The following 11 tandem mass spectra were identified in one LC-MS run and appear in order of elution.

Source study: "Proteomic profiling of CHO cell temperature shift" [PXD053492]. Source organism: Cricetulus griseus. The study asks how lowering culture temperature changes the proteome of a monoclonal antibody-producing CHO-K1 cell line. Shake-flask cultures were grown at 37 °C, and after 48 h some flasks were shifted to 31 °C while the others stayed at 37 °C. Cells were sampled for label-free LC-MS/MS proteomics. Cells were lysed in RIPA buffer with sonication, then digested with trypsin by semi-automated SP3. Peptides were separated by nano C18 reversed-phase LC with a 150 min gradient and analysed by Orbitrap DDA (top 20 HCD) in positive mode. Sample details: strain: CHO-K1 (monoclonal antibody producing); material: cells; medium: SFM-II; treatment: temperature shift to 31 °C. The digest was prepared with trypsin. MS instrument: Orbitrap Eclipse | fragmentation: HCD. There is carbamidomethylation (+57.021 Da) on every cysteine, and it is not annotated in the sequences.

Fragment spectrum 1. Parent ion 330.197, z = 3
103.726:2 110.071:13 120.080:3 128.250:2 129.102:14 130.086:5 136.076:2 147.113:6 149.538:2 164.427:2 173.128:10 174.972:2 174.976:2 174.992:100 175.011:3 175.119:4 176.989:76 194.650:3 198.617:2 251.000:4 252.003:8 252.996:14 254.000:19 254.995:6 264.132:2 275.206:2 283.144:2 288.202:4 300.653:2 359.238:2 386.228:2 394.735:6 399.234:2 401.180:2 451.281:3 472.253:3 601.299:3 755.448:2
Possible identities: {"SIRDEIKK": 0.90}
Intensity explained: 17%; Backbone bonds with an ion: 6 of 7; Residues whose order the peaks leave open: R3-D4
Annotated peaks: 129.10 -> y1-H2O; 130.09 -> y1-NH3; 147.11 -> y1; 173.13 -> a2; 194.65 -> y3(2+); 275.21 -> y2; 386.23 -> y6-NH3(2+); 394.74 -> y6(2+); 451.28 -> y7(2+); 472.25 -> b4; 601.30 -> b5

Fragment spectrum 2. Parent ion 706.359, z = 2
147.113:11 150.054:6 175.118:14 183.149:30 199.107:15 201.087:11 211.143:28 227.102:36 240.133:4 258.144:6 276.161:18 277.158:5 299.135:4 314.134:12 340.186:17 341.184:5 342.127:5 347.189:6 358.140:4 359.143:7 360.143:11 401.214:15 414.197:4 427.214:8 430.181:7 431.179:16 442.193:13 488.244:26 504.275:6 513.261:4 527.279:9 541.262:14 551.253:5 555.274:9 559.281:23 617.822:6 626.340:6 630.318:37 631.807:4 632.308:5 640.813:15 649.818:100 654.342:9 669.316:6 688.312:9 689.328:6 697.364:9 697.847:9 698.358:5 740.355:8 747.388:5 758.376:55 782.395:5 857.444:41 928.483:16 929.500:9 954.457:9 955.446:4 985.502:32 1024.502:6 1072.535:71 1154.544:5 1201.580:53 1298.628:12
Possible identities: {"LPESGAVQAASPER": 0.99}
Intensity explained: 74%; Backbone bonds with an ion: 12 of 13; Residues whose order the peaks leave open: P12-E13
Annotated peaks: 175.12 -> y1; 183.15 -> a2; 199.11 -> internal PE-CO; 211.14 -> b2; 227.10 -> internal PE; 314.13 -> internal PES; 340.19 -> b3; 401.21 -> y3; 427.21 -> b4; 442.19 -> internal PESGA; 488.24 -> y4; 527.28 -> a6; 541.26 -> internal PESGAV; 555.27 -> b6; 559.28 -> y5; 630.32 -> y6; 640.81 -> y13-H2O(2+); 649.82 -> y13(2+); 654.34 -> b7; 697.85 -> parent-NH3(2+); 758.38 -> y7; 782.40 -> b8; 857.44 -> y8; 928.48 -> y9; 985.50 -> y10; 1072.54 -> y11; 1201.58 -> y12; 1298.63 -> y13

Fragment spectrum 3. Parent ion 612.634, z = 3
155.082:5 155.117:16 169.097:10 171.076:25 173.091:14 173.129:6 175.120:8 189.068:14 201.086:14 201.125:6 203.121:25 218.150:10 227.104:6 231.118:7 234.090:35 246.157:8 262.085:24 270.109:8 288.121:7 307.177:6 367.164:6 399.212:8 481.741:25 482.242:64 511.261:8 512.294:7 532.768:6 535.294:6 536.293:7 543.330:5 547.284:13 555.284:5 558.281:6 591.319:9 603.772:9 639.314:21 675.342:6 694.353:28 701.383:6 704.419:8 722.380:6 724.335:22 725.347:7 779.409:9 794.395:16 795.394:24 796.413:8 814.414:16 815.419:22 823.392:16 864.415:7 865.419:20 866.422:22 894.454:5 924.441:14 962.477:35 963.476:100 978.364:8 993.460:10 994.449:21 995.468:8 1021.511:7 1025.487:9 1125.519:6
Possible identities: {"AESLSAPATNGLPHAEDR": 0.90}
Intensity explained: 12%; Backbone bonds with an ion: 6 of 17; Residues whose order the peaks leave open: A1-E2, L4-A6, P7-N10, G11-L12, P13-D17
Annotated peaks: 173.09 -> a2; 175.12 -> y1; 201.09 -> b2; 270.11 -> b3-H2O; 288.12 -> b3; 639.31 -> y12(2+); 724.34 -> y6; 894.45 -> y8; 924.44 -> b10-H2O
Probable second peptide in the scan: EATTEFSVDAR, charge 2, m/z 613.28; its peaks: 246.16 -> y2; 547.28 -> y5; 694.35 -> y6; 823.39 -> y7; 1025.49 -> y9

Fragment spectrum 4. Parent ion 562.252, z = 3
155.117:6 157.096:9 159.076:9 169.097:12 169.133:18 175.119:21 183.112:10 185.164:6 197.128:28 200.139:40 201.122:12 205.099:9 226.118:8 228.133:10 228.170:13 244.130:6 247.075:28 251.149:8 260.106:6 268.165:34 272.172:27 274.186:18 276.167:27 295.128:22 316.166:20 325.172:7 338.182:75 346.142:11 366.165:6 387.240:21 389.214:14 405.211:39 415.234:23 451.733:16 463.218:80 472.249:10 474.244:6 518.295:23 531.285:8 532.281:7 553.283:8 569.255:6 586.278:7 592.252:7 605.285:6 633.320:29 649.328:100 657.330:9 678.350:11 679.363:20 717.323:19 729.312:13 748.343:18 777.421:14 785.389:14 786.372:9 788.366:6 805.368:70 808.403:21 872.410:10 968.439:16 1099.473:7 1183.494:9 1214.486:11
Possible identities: {"NLDKDMYGDDLETR": 0.99}
Intensity explained: 30%; Backbone bonds with an ion: 11 of 13; Residues whose order the peaks leave open: N1-L2, D3-K4
Annotated peaks: 175.12 -> y1; 200.14 -> a2; 228.13 -> b2; 276.17 -> y2; 366.17 -> y6-NH3(2+); 405.21 -> y3; 518.30 -> y4; 569.26 -> b5-NH3; 586.28 -> b5; 633.32 -> y5; 717.32 -> b6; 729.31 -> y12(2+); 748.34 -> y6; 805.37 -> y7; 968.44 -> y8; 1099.47 -> y9; 1214.49 -> y10

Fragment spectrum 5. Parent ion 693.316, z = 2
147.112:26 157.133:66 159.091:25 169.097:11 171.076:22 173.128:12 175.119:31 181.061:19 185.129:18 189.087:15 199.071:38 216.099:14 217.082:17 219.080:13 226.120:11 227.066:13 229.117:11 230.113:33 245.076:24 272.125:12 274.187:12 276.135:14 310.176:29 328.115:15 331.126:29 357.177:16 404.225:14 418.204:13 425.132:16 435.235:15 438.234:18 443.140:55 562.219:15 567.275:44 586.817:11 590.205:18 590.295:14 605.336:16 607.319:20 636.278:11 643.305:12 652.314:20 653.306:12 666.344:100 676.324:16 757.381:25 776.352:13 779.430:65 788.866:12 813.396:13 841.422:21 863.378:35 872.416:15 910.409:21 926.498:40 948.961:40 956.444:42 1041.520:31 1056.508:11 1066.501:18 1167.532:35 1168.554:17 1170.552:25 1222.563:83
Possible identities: {"TNDVDFSPTFSR": 0.99}
Intensity explained: 15%; Backbone bonds with an ion: 6 of 11; Residues whose order the peaks leave open: T1-N2, F6-S7, P8-S11
Annotated peaks: 175.12 -> y1; 199.07 -> b2-NH3; 216.10 -> b2; 331.13 -> b3; 590.30 -> y5-NH3; 607.32 -> y5; 841.42 -> y7; 956.44 -> y8; 1170.55 -> y10
Probable second peptide in the scan: ESEDFIVEQYK, charge 2, m/z 693.82; its peaks: 147.11 -> y1; 217.08 -> b2; 310.18 -> y2; 438.23 -> y3; 567.28 -> y4; 666.34 -> y5; 779.43 -> y6; 926.50 -> y7; 1041.52 -> y8

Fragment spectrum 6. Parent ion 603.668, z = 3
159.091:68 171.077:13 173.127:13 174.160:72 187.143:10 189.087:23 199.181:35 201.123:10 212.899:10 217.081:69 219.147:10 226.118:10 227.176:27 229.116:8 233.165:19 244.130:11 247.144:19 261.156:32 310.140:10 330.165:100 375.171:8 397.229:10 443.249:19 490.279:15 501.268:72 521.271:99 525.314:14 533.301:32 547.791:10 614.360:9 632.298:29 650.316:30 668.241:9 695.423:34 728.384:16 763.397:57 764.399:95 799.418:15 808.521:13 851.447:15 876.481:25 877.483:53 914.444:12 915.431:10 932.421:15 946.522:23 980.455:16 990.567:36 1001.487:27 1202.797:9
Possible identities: {"GIKPLWISGENIPQEK": 0.90}
Intensity explained: 20%; Backbone bonds with an ion: 7 of 15; Residues whose order the peaks leave open: I2-W6, G9-E10, P13-K16
Annotated peaks: 159.09 -> Imm-W; 501.27 -> y4; 614.36 -> y5; 695.42 -> b6; 728.38 -> y6; 808.52 -> b7; 876.48 -> y15(2+); 914.44 -> y8; 1001.49 -> y9
Probable second peptide in the scan: TDLLLEPYNK, charge 2, m/z 603.32; its peaks: 217.08 -> b2; 261.16 -> y2; 330.17 -> b3; 443.25 -> b4; 521.27 -> y4; 650.32 -> y5; 763.40 -> y6

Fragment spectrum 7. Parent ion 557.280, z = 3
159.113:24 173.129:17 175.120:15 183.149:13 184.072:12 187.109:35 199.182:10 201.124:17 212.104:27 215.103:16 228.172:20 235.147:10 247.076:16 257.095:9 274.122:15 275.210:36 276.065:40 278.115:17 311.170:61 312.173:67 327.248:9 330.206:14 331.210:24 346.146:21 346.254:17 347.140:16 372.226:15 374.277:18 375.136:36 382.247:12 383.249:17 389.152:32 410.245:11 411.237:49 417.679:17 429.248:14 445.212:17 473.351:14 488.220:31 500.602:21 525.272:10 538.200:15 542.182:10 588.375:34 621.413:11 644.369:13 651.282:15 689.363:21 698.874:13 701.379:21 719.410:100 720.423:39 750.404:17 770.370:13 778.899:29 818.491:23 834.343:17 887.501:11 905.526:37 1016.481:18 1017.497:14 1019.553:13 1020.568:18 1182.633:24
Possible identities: {"ICDVYNSVMDVVKK": 0.99}
Intensity explained: 38%; Backbone bonds with an ion: 11 of 13; Residues whose order the peaks leave open: I1-C2
Annotated peaks: 274.12 -> b2; 275.21 -> y2; 346.15 -> internal VMD; 374.28 -> y3; 375.14 -> internal CDV; 389.15 -> b3; 445.21 -> internal VMDV; 473.35 -> y4; 488.22 -> b4; 538.20 -> internal CDVY; 588.38 -> y5; 651.28 -> b5; 698.87 -> y12(2+); 719.41 -> y6; 770.37 -> y13-NH3(2+); 818.49 -> y7; 834.34 -> b7-H2O; 887.50 -> y8-H2O; 905.53 -> y8; 1019.55 -> y9; 1182.63 -> y10

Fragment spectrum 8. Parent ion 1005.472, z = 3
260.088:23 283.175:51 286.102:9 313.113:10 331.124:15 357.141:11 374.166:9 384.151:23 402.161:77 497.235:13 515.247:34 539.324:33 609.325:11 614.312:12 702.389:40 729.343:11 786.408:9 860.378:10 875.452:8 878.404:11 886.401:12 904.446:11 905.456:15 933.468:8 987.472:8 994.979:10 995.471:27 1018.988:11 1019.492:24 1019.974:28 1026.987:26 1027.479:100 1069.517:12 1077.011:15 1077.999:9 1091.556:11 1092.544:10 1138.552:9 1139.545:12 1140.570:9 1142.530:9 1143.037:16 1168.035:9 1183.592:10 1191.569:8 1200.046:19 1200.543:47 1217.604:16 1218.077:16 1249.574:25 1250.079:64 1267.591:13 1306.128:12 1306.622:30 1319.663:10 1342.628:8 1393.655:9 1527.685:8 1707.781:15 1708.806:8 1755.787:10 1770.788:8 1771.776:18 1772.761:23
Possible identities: {"SGDAAIVDMVPGKPM[Oxidation]YVESFSDYPPLGR": 0.85}
Intensity explained: 42%; Backbone bonds with an ion: 12 of 27; Residues whose order the peaks leave open: S1-D3, V10-V17, S19-F20, S21-D22, P24-R28
Annotated peaks: 260.09 -> b3; 283.18 -> internal PGK; 313.11 -> b4-H2O; 331.12 -> b4; 374.17 -> a5; 384.15 -> b5-H2O; 402.16 -> b5; 497.24 -> b6-H2O; 515.25 -> b6; 539.32 -> y5; 614.31 -> b7; 702.39 -> y6; 729.34 -> b8; 860.38 -> b9; 878.40 -> y15-H2O(2+); 904.45 -> y8; 1019.49 -> y18-H2O(2+); 1019.97 -> y18-NH3(2+); 1069.52 -> y19-NH3(2+); 1138.55 -> y10; 1249.57 -> y11-H2O; 1267.59 -> y11; 1755.79 -> y15-H2O

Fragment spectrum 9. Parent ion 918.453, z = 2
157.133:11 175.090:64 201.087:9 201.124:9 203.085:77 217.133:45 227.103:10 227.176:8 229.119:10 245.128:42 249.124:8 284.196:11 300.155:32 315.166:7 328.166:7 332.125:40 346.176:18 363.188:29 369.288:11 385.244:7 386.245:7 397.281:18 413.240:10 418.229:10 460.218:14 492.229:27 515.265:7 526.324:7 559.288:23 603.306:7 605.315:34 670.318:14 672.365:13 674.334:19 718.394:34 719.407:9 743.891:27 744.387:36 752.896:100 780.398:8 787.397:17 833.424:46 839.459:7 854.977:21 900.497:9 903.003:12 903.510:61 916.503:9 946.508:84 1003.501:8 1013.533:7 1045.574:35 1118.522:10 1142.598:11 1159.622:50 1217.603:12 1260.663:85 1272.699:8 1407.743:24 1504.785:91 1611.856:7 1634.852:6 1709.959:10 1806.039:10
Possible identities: {"MAEPFTNVLDILESEK": 0.99}
Intensity explained: 74%; Backbone bonds with an ion: 12 of 15; Residues whose order the peaks leave open: M1-A2, S14-K16
Annotated peaks: 175.09 -> a2; 201.09 -> internal AE; 201.12 -> internal LD-CO; 203.09 -> b2; 217.13 -> internal PF-CO; 227.10 -> internal EP; 227.18 -> internal IL; 229.12 -> internal LD; 245.13 -> internal PF; 249.12 -> internal FT; 315.17 -> internal TNV; 328.17 -> internal PFT-H2O; 332.13 -> b3; 346.18 -> internal PFT; 363.19 -> y3; 460.22 -> internal PFTN; 492.23 -> y4; 559.29 -> internal PFTNV; 605.32 -> y5; 718.39 -> y6; 743.89 -> y13-H2O(2+); 744.39 -> y13-NH3(2+); 752.90 -> y13(2+); 833.42 -> y7; 946.51 -> y8; 1003.50 -> b9; 1045.57 -> y9; 1118.52 -> b10; 1142.60 -> y10-NH3; 1159.62 -> y10; 1260.66 -> y11; 1407.74 -> y12; 1504.79 -> y13

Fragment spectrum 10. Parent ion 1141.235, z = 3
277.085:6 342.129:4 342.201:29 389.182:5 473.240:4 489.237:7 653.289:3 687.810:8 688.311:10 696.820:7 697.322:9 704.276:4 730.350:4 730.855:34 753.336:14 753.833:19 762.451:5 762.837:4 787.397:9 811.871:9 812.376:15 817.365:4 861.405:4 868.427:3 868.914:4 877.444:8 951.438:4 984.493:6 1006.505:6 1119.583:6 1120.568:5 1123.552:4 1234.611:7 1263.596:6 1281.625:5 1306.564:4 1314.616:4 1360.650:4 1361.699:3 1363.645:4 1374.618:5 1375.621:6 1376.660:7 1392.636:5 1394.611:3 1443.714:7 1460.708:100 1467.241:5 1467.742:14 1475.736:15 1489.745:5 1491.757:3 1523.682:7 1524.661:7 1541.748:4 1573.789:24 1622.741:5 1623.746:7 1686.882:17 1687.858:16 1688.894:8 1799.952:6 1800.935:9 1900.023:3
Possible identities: {"VLEM[Oxidation]PYQGEELSMVILLPEDIEDESTGLKK": 0.90}
Intensity explained: 54%; Backbone bonds with an ion: 12 of 29; Residues whose order the peaks leave open: V1-E3, P5-S12, E22-K30
Annotated peaks: 277.09 -> internal EM[Oxidation]; 342.13 -> internal PED; 342.20 -> b3; 389.18 -> internal PYQ; 489.24 -> b4; 730.86 -> y13(2+); 787.40 -> y14(2+); 1006.51 -> y9; 1119.58 -> y10; 1234.61 -> y11; 1363.65 -> y12; 1374.62 -> b12-H2O; 1375.62 -> b12-NH3; 1392.64 -> b12; 1460.71 -> y13; 1467.24 -> y26(2+); 1467.74 -> y26(2+) iso1; 1523.68 -> b13; 1573.79 -> y14; 1622.74 -> b14; 1623.75 -> b14 iso1; 1686.88 -> y15; 1799.95 -> y16

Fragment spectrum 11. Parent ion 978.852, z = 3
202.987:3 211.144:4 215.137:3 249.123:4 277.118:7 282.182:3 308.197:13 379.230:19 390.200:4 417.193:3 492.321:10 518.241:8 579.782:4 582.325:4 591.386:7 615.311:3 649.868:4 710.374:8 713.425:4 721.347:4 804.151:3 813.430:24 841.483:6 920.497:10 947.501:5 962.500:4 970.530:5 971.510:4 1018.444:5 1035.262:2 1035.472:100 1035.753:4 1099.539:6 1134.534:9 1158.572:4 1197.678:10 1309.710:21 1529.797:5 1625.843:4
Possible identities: {"EFLPILQEEPLPPLALVPFTEEEQR": 0.90}
Intensity explained: 72%; Backbone bonds with an ion: 8 of 24; Residues whose order the peaks leave open: E1-F2, P4-L6, E9-L11, P12-L16, P18-R25
Annotated peaks: 211.14 -> internal LP; 249.12 -> a2; 277.12 -> b2; 282.18 -> internal PLA; 308.20 -> internal PLP; 390.20 -> b3; 492.32 -> internal PPLAL; 518.24 -> y8(2+); 582.33 -> b5-H2O; 591.39 -> internal PPLALV; 615.31 -> y10-H2O(2+); 710.37 -> internal PILQEE; 713.43 -> b6; 813.43 -> y14(2+); 841.48 -> b7; 970.53 -> b8; 1018.44 -> y8-NH3; 1035.47 -> y8; 1134.53 -> y9; 1309.71 -> b11; 1625.84 -> y14